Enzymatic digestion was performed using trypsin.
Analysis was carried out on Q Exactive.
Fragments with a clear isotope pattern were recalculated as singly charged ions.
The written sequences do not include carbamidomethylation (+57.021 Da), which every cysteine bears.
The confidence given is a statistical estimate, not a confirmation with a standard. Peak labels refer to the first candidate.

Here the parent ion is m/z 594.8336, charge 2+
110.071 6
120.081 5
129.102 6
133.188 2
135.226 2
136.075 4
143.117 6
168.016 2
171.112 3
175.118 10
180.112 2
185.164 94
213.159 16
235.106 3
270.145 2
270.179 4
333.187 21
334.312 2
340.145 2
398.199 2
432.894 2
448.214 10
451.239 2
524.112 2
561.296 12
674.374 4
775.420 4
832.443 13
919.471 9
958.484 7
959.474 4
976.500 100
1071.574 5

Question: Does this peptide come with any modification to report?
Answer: None.

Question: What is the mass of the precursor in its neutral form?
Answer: Evaluating 2 × (m/z − 1.00728) gives 1187.653 Da.

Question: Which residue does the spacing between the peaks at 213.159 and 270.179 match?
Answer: Observed difference: 57.020. Matching residue: glycine (G). Residue mass: 57.021.

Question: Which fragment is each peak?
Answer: 175.118 (y(1) +R) | 333.187 (y(3) +SA) | 448.214 (y(4) +D) | 561.296 (y(5) +L) | 674.374 (y(6) +L) | 775.420 (y(7) +T) | 832.443 (y(8) +G) | 919.471 (y(9) +S) | 976.500 (y(10) +G) | 213.159 (b(2) +VI) | 270.179 (b(3) +G) | 451.239 (y(9)-H2O²⁺) | 958.484 (y(10)-H2O) | 959.474 (y(10)-NH3) | 1071.574 (y(11)-H2O) | 185.164 (a(2)) | 143.117 (internal-IG-CO) | 171.112 (internal-IG)

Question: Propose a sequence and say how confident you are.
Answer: VIGSGTLLDSAR
Probability: 99%
Alternative assignments: none

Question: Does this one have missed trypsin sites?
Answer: No.

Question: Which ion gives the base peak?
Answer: Assignment for m/z 976.500: y(10), i.e. the last 10 residues (GSGTLLDSAR), charge 1+.

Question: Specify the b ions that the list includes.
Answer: b2 and b3.

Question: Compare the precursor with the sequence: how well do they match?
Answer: Theory gives m/z 594.8328; the error is then +1.4 ppm.